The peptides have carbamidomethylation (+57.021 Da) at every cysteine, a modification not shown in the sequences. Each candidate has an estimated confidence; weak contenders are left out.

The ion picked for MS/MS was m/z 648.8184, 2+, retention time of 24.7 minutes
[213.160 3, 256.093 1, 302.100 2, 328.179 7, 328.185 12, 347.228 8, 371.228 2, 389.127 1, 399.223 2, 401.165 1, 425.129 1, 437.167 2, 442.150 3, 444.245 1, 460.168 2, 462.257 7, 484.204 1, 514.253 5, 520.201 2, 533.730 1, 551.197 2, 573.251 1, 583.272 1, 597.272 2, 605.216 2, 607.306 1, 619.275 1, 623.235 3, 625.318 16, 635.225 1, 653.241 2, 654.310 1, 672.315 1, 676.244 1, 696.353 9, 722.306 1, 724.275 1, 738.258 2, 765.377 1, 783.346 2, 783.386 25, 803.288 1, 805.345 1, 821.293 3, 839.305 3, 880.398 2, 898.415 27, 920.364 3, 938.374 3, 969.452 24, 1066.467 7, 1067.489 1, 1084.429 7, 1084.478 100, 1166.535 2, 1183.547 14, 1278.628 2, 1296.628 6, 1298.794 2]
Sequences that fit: {"LVDADSAYDTVK": "confident"}
Modified residues: none
Molecular formula: C56H89N13O22
Precursor error: -1.7 ppm
Backbone bonds with an ion: 9 of 11
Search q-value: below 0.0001
Protein's organism: Caulobacter vibrioides
Observed mass: 1295.622 Da
Annotation: 213.160 b2 | 302.100 DAD internal | 328.185 b3 | 347.228 y3 | 371.228 a4 | 389.127 DADS internal | 399.223 b4 | 401.165 VDAD internal | 437.167 DSAY internal | 444.245 y4-H2O | 462.257 y4 | 514.253 b5 | 583.272 b6-H2O | 607.306 y5-H2O | 625.318 y5 | 654.310 b7-H2O | 672.315 b7 | 696.353 y6 | 765.377 y7-H2O | 783.386 y7 | 880.398 y8-H2O | 898.415 y8 | 969.452 y9 | 1066.467 y10-H2O | 1084.478 y10 | 1183.547 y11 | 1296.628 p

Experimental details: The sample material stems from Caulobacter vibrioides NA1000. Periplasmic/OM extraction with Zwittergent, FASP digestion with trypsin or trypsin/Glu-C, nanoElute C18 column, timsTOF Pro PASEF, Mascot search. The sample: strain: NA1000; medium: PYE. Digestion protease: trypsin. The instrument used was timsTOF Pro.